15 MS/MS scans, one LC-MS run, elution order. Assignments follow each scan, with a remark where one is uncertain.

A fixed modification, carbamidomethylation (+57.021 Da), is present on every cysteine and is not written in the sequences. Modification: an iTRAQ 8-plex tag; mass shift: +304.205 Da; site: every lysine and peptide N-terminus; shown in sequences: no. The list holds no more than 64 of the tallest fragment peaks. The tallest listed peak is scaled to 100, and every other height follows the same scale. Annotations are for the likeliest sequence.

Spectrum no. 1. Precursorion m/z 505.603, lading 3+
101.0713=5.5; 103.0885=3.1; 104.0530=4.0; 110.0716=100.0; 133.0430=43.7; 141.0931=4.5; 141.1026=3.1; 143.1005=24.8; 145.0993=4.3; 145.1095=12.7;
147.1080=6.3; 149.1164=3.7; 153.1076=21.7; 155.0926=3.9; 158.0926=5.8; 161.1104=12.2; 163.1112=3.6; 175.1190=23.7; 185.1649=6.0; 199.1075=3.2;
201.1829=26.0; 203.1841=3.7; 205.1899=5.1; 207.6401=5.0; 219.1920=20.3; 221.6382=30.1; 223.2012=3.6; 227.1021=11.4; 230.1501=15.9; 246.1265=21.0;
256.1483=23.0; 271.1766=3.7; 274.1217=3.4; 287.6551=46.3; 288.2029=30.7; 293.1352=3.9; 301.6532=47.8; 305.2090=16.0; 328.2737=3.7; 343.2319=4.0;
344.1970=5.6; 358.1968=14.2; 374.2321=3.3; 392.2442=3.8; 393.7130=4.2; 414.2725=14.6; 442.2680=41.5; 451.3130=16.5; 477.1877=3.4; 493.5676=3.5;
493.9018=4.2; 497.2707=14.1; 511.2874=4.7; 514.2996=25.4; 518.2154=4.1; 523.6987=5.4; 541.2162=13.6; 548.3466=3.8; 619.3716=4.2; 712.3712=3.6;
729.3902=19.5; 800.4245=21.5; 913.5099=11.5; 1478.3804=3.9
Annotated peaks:
mz,ion
175.1190,y1
288.2029,y2
514.2996,y4
729.3902,y6
800.4245,y7
913.5099,y8
442.2680,b1
221.6382,b1 2+
301.6532,b2 2+
358.1968,b3 2+
393.7130,b4 2+
158.0926,y1-NH3
271.1766,y2-NH3
497.2707,y4-NH3
712.3712,y6-NH3
414.2725,a1
199.1075,TP internal
227.1021,PE internal
246.1265,CL-CO internal
274.1217,CL internal
110.0716,H immonium
133.0430,C(cam) immonium
Peptide candidates:
* HCLANTPELR 0.90
Mods: only the fixed ones
Formula: C57[13C]7H107N20[15N]O19S
Intensity explained: 57%
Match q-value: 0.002
Protein's organism: Ctenopharyngodon idella
Stretches of unproven order: N5-T6, P7-E8

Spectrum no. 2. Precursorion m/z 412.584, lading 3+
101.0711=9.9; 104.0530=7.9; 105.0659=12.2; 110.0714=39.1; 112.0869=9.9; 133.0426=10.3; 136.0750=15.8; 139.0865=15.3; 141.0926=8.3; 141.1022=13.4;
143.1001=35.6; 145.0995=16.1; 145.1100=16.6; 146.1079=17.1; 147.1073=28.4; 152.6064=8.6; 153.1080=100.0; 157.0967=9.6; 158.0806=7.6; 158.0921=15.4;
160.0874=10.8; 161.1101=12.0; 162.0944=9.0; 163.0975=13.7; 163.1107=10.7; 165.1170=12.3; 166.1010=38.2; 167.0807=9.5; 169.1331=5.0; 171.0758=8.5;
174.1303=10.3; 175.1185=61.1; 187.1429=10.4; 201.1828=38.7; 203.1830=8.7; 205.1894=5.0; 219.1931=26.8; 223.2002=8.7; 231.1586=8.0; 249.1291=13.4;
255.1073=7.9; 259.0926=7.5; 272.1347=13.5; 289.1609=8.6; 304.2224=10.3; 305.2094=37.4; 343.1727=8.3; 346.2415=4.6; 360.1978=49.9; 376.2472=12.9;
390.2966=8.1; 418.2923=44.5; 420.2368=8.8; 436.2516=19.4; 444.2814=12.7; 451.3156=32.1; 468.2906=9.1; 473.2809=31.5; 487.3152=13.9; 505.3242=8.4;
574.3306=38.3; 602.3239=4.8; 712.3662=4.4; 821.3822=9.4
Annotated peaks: none made
Peptide candidates: none found

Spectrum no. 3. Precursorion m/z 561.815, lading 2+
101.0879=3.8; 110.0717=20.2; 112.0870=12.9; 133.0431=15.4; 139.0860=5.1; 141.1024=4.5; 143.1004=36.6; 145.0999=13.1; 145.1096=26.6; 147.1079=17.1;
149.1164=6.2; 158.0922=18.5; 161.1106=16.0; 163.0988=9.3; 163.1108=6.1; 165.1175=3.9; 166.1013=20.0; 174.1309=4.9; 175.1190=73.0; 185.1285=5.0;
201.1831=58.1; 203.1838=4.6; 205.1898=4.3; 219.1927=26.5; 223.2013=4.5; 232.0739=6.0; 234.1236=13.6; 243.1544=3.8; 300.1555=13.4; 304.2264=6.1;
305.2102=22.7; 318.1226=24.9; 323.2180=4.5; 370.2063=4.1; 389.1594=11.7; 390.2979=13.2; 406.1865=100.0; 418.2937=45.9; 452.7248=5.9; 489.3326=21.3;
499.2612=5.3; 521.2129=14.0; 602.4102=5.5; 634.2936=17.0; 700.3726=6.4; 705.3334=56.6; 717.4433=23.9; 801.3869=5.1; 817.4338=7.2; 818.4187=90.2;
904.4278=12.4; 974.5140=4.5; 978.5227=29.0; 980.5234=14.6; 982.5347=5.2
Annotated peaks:
mz,ion
175.1190,y1
406.1865,y3
521.2129,y4
634.2936,y5
705.3334,y6
418.2937,b1
489.3326,b2
602.4102,b3
717.4433,b4
158.0922,y1-NH3
318.1226,y2-NH3
389.1594,y3-NH3
390.2979,a1
185.1285,AL internal
232.0739,AC internal
300.1555,ALD internal
112.0870,R-NH3 immonium
133.0431,C(cam) immonium
305.2102,tag ion
Peptide candidates:
* IALDACR 0.65

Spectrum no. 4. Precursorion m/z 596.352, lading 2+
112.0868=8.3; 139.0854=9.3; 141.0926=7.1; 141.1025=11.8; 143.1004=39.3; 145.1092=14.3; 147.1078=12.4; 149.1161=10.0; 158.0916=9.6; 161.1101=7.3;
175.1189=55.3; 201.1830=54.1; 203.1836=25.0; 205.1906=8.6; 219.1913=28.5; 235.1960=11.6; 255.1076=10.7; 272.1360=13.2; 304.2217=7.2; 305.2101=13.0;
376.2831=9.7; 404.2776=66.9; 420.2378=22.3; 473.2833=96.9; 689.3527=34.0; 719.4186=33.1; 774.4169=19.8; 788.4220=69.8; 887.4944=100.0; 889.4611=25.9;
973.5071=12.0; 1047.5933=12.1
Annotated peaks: none made
Peptide candidates: no reliable match

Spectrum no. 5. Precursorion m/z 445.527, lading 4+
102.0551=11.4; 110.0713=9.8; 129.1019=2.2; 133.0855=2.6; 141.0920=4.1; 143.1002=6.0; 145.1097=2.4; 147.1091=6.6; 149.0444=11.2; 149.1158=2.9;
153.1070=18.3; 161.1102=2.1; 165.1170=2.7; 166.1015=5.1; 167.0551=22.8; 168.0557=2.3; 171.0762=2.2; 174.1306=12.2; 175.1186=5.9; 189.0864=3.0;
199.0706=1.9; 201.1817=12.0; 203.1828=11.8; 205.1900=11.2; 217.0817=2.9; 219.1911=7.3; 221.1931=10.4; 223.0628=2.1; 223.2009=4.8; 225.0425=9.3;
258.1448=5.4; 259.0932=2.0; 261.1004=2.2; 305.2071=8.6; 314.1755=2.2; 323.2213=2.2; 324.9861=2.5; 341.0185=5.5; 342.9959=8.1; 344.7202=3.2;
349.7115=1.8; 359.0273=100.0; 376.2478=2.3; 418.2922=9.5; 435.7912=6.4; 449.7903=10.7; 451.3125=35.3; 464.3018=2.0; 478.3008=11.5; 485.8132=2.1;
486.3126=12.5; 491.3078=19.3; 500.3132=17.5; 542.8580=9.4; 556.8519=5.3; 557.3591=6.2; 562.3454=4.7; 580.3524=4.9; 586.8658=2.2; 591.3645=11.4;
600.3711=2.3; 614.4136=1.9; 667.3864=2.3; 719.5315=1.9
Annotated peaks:
mz,ion
451.3125,y1
580.3524,y2
667.3864,y3
418.2922,b1
344.7202,b3 2+
449.7903,b5 2+
500.3132,b6 2+
556.8519,b7 2+
600.3711,b8 2+
562.3454,y2-H2O
491.3078,b6-H2O 2+
591.3645,b8-H2O 2+
102.0551,E immonium
305.2071,tag ion
Peptide candidates:
* LNRPLTLSEK 0.90
Mods: only the fixed ones
Formula: C65[13C]14H139N21[15N]2O22
Intensity explained: 27%
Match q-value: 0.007
Stretches of unproven order: N2-R3, P4-L5

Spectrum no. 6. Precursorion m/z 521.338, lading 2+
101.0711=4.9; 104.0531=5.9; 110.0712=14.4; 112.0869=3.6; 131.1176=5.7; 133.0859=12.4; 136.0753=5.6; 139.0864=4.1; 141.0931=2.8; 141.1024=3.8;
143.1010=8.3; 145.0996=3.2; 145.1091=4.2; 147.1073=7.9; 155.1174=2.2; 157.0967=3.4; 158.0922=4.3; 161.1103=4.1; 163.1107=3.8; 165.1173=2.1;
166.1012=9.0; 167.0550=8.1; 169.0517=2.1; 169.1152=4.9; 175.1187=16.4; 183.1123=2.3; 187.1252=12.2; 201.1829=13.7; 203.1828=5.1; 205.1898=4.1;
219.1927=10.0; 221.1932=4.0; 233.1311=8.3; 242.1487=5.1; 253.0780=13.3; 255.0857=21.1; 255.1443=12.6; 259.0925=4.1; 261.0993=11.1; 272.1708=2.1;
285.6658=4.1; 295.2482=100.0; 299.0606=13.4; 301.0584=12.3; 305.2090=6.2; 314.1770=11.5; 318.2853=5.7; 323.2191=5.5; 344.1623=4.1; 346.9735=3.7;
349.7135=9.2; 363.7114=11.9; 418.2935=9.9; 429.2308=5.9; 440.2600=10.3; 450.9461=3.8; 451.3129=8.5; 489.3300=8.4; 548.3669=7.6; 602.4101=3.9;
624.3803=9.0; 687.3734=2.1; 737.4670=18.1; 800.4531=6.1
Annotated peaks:
mz,ion
175.1187,y1
272.1708,y2
440.2600,y4
624.3803,y6
418.2935,b1
489.3300,b2
602.4101,b3
158.0922,y1-NH3
255.1443,y2-NH3
112.0869,R-NH3 immonium
305.2090,tag ion
Peptide candidates:
* IALPAPR 0.50

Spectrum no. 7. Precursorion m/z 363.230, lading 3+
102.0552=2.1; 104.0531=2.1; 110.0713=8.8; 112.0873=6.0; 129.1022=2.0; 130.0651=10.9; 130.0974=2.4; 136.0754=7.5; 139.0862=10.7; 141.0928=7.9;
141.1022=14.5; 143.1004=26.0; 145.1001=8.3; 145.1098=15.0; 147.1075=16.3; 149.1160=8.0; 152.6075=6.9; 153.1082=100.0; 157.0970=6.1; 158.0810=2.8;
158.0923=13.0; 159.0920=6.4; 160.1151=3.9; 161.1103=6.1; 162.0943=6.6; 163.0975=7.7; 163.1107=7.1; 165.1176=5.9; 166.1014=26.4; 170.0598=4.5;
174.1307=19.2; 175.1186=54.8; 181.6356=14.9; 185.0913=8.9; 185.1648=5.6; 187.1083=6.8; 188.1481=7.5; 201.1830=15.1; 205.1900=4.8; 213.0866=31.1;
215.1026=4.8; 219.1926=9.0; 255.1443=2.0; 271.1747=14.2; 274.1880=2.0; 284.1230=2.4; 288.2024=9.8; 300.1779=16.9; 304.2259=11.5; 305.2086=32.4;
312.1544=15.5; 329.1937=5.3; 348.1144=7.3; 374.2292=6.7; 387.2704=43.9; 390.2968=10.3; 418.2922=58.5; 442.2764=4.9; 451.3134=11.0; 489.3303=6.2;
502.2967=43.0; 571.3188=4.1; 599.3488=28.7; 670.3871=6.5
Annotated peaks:
mz,ion
175.1186,y1
288.2024,y2
387.2704,y3
502.2967,y4
599.3488,y5
300.1779,y5 2+
670.3871,y6
418.2922,b1
489.3303,b2
158.0923,y1-NH3
271.1747,y2-NH3
390.2968,a1
284.1230,APD internal
312.1544,PDV internal
112.0873,R-NH3 immonium
Peptide candidates:
* IAPDVLR 0.95
Mods: only the fixed ones
Formula: C42[13C]7H86N13[15N]O13
Intensity explained: 38%
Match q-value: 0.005
Stretches of unproven order: none

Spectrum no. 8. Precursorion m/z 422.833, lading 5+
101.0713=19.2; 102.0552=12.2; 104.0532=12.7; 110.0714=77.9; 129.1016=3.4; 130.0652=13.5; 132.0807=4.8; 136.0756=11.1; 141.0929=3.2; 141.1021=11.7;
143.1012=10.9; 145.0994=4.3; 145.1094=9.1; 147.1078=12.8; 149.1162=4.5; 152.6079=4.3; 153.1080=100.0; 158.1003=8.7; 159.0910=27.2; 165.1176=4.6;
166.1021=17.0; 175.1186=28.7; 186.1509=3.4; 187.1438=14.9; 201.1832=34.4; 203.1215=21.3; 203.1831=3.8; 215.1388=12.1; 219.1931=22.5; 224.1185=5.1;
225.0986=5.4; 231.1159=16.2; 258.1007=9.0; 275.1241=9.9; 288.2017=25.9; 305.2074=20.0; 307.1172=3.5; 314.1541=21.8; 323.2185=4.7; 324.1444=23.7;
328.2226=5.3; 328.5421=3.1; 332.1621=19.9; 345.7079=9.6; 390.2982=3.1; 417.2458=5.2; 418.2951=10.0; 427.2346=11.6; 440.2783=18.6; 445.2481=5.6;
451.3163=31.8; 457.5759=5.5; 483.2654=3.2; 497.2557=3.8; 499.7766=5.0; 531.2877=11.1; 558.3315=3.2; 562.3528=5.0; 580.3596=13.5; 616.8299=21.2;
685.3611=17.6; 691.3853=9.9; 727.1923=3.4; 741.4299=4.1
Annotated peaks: none made
Peptide candidates: no confident match

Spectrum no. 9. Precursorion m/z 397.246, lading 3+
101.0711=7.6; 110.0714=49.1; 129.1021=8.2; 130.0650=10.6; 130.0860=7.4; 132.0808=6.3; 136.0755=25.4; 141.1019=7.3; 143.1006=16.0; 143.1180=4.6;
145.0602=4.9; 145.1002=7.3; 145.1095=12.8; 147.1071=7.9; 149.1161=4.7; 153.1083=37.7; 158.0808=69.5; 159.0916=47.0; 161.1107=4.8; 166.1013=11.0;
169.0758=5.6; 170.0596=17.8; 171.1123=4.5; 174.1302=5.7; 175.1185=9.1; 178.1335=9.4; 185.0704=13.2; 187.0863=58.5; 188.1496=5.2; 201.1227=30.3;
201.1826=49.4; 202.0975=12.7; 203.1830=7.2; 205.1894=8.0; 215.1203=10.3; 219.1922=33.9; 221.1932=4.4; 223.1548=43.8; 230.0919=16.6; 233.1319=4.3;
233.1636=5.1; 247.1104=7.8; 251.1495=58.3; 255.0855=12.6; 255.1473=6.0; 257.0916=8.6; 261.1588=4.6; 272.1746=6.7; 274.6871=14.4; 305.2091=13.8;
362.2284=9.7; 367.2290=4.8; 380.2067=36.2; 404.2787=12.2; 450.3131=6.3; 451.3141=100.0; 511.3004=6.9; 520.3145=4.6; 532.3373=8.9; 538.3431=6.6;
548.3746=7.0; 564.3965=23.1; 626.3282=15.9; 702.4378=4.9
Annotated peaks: none made
Peptide candidates: none found

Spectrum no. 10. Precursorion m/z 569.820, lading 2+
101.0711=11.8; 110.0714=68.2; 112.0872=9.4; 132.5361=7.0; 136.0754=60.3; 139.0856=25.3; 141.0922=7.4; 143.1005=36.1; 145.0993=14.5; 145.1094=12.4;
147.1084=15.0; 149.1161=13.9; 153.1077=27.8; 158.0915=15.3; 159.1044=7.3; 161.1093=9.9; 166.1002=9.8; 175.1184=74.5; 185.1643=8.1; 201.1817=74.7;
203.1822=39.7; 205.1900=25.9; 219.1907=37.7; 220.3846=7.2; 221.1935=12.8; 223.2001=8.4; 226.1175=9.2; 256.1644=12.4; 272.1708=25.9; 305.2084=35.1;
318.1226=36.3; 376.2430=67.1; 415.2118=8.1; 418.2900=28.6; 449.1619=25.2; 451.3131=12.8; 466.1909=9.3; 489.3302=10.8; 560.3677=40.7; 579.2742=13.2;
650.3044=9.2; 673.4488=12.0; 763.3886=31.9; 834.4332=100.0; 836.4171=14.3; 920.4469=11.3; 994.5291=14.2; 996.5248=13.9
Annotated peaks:
mz,ion
175.1184,y1
466.1909,y3
579.2742,y4
650.3044,y5
763.3886,y6
376.2430,b1
489.3302,b2
560.3677,b3
673.4488,b4
158.0915,y1-NH3
318.1226,y2-NH3
449.1619,y3-NH3
112.0872,R-NH3 immonium
305.2084,tag ion
Peptide candidates:
* ALAIMCR 0.70

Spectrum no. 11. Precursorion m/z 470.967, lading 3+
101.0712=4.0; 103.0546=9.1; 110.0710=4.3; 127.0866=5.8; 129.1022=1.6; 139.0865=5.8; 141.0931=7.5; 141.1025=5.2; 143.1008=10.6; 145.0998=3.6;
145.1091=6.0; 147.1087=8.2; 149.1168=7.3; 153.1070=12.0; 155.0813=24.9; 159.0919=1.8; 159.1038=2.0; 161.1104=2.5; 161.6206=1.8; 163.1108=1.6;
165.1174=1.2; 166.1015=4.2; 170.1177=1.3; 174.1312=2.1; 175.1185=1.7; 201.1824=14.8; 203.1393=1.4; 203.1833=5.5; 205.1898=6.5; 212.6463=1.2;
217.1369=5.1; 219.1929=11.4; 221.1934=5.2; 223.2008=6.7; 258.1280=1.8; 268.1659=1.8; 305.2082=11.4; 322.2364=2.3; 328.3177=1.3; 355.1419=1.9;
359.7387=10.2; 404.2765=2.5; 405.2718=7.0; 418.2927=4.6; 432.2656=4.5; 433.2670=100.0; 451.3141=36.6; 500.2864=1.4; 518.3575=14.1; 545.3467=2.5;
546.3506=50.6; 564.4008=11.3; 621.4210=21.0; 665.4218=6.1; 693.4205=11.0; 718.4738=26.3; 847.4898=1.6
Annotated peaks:
mz,ion
451.3141,y1
564.4008,y2
621.4210,y3
718.4738,y4
359.7387,y4 2+
433.2670,b1
546.3506,b2
693.4205,b3
847.4898,b5
405.2718,a1
518.3575,a2
665.4218,a3
127.0866,PG-CO internal
155.0813,PG internal
101.0712,Q immonium
305.2082,tag ion
Peptide candidates:
* QLFPGLK 0.90
Mods: only the fixed ones
Formula: C53[13C]14H111N15[15N]2O15
Intensity explained: 65%
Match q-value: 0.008
Protein's organism: Ctenopharyngodon idella
Stretches of unproven order: none

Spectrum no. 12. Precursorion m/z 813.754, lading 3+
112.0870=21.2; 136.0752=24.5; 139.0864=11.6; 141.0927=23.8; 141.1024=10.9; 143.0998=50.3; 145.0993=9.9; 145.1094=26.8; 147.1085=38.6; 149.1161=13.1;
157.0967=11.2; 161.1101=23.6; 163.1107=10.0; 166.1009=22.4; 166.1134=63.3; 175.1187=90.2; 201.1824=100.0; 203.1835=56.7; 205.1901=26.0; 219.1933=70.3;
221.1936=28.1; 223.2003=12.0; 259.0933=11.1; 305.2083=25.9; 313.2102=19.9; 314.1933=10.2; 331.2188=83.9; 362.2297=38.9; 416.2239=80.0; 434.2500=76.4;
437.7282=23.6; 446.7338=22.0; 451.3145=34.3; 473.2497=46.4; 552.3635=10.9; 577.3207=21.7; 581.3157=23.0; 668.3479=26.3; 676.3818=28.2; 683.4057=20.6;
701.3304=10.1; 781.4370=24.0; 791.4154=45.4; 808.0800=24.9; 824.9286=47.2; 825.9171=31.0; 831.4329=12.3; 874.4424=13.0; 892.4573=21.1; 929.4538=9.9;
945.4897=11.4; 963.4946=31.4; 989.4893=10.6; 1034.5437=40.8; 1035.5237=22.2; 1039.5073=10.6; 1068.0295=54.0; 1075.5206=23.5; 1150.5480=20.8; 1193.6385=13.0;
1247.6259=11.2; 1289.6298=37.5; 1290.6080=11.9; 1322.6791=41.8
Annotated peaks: none made
Peptide candidates: no peptide assigned

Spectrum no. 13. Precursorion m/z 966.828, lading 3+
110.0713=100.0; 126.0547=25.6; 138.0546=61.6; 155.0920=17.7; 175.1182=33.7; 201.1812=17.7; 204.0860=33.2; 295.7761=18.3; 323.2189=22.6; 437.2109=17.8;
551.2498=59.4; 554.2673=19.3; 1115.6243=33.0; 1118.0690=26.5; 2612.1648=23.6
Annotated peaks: none made
Peptide candidates: no reliable match

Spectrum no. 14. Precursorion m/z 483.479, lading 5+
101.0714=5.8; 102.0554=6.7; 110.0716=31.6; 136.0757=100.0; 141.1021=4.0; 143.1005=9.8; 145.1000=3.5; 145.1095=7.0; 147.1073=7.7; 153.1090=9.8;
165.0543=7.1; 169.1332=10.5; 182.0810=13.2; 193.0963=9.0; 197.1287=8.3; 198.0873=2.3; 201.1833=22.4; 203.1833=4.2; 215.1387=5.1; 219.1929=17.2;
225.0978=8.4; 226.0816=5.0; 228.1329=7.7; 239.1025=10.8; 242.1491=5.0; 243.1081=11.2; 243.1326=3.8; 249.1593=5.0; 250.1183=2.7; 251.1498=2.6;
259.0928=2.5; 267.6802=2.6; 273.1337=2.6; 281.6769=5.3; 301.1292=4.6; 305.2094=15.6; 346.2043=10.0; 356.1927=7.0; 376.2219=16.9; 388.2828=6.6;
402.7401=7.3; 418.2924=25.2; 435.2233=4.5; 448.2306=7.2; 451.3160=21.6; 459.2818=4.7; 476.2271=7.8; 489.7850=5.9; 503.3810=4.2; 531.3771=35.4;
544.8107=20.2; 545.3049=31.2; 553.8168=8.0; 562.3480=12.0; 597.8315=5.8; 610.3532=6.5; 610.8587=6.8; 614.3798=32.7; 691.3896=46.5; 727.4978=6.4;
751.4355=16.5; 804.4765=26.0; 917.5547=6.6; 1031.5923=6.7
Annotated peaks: none made
Peptide candidates: unassigned

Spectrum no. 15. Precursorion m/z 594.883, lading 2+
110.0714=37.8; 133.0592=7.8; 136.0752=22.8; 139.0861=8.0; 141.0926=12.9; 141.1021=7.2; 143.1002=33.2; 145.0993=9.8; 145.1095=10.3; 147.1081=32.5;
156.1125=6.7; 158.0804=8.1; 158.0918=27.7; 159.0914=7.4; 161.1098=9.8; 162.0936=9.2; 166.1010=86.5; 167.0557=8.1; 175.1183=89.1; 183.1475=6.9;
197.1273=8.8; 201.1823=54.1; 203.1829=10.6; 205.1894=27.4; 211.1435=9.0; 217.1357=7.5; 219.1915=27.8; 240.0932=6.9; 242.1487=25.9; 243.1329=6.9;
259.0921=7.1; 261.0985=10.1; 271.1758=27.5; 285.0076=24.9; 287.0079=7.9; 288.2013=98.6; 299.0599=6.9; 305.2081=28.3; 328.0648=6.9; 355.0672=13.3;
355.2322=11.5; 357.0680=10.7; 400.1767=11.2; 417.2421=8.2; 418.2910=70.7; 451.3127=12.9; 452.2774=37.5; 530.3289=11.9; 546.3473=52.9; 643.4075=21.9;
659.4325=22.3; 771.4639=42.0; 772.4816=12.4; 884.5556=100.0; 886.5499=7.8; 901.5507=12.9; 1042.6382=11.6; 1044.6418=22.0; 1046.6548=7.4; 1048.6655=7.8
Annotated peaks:
mz,ion
175.1183,y1
288.2013,y2
417.2421,y3
530.3289,y4
643.4075,y5
771.4639,y6
418.2910,b1
546.3473,b2
659.4325,b3
901.5507,b5
158.0918,y1-NH3
271.1758,y2-NH3
242.1487,QI internal
243.1329,LE internal
355.2322,QIL internal
305.2081,tag ion
Peptide candidates:
* LQILELR 0.25
* LQLIELR 0.25
* LQLLEIR 0.25

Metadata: The peptides result from digestion with trypsin. Measurements were performed with Q Exactive as the instrument.